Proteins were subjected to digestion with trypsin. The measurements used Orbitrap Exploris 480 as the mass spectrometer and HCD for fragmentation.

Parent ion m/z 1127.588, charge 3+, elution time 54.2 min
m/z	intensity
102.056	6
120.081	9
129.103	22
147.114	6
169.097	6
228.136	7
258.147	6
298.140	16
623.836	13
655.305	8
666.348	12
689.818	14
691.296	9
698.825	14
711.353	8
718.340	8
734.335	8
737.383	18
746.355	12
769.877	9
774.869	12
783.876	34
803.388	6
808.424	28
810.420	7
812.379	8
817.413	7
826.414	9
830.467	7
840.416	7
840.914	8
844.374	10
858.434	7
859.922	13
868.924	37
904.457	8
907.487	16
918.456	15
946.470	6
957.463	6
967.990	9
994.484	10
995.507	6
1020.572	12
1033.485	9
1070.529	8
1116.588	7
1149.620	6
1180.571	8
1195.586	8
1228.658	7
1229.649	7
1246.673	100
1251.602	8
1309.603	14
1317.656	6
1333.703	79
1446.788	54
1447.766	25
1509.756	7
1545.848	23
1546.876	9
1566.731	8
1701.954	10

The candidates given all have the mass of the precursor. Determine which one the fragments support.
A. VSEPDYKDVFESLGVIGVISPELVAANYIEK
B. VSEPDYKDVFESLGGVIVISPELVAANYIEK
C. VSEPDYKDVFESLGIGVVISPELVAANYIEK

Answer: C

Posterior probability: 0.99
Peak assignments:
  102.056 imm. E
  120.081 imm. F
  129.103 y(1)-H2O
  147.114 y(1)
  169.097 b(2)-H2O
  228.136 internal GIG
  258.147 y(2)-H2O
  298.140 b(3)-H2O
  623.836 y(11) 2+
  655.305 b(11) 2+
  666.348 y(5)
  689.818 b(12)-H2O 2+
  691.296 b(6)
  698.825 b(12) 2+
  718.340 internal PDYKDV
  737.383 y(6)
  746.355 b(13)-H2O 2+
  774.869 b(14)-H2O 2+
  783.876 b(14) 2+
  808.424 y(7)
  840.416 b(15) 2+
  840.914 b(15) 2+ isotope
  859.922 b(16)-H2O 2+
  868.924 b(16) 2+
  907.487 y(8)
  918.456 b(17) 2+
  967.990 b(18) 2+
  1020.572 y(9)
  1033.485 b(9)
  1116.588 b(21) 2+
  1149.620 y(10)
  1180.571 b(10)
  1228.658 y(11)-H2O
  1229.649 y(11)-NH3
  1246.673 y(11)
  1309.603 b(11)
  1333.703 y(12)
  1446.788 y(13)
  1545.848 y(14)
  1566.731 b(14)
  1701.954 y(16)